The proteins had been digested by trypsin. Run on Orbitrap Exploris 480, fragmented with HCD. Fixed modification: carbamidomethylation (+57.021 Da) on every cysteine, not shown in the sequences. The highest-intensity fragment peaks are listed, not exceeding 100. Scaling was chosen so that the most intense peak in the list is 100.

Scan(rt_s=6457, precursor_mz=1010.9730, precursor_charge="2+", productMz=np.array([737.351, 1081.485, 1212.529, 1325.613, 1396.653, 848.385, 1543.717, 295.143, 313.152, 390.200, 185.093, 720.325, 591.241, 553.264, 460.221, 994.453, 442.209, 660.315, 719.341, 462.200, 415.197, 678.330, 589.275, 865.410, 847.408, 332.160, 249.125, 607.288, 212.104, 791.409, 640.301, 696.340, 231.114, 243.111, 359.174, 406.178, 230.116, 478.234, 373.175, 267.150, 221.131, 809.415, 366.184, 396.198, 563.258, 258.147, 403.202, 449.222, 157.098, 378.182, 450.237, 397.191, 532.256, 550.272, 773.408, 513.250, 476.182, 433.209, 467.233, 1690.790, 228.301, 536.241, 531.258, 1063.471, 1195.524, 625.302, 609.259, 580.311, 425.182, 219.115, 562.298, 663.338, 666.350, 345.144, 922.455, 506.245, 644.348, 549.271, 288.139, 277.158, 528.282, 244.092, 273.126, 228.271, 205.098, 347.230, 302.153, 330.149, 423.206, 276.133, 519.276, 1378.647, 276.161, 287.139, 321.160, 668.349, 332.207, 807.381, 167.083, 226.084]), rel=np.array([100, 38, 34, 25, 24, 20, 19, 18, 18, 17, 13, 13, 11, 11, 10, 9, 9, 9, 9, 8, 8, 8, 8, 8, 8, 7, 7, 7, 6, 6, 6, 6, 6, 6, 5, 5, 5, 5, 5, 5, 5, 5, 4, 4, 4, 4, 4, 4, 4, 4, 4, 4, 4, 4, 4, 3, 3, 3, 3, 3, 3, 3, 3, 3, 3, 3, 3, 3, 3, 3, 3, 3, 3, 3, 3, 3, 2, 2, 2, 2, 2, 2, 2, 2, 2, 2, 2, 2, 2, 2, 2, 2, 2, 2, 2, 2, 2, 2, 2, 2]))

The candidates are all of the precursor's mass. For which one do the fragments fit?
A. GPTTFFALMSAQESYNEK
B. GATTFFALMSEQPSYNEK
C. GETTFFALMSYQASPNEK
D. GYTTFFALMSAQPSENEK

B, i.e. GATTFFALMSEQPSYNEK. Matched fragment ions of the b and y series: 3 for A, 16 for B, 2 for C and 1 for D.

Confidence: 99%
Peaks accounted for: 157.098 = int(PS-CO), 167.083 = int(PS-H2O), 185.093 = int(PS), 212.104 = b3-H2O, 219.115 = int(FA), 221.131 = int(TF-CO), 226.084 = int(NE-H2O), 230.116 = b3, 231.114 = int(TF-H2O), 244.092 = int(NE), 249.125 = int(TF), 258.147 = y2-H2O, 267.150 = int(FF-CO), 295.143 = int(FF), 313.152 = b4-H2O, 345.144 = int(SEQ), 366.184 = int(FFA), 373.175 = y3-NH3, 390.200 = y3, 403.202 = int(ALMS), 450.237 = a5, 460.221 = b5-H2O, 462.200 = int(PSYN), 467.233 = int(TFFA), 476.182 = int(MSEQ), 478.234 = b5, 536.241 = y4-NH3, 553.264 = y4, 591.241 = int(PSYNE), 607.288 = b6-H2O, 625.302 = b6, 640.301 = y5, 668.349 = a7, 678.330 = b7-H2O, 696.340 = b7, 719.341 = y6-H2O, 720.325 = y6-NH3, 737.351 = y6, 791.409 = b8-H2O, 847.408 = y7-H2O, 848.385 = y7-NH3, 865.410 = y7, 922.455 = b9-H2O, 994.453 = y8, 1063.471 = y9-H2O, 1081.485 = y9, 1212.529 = y10, 1325.613 = y11, 1378.647 = y12-H2O, 1396.653 = y12, 1543.717 = y13, 1690.790 = y14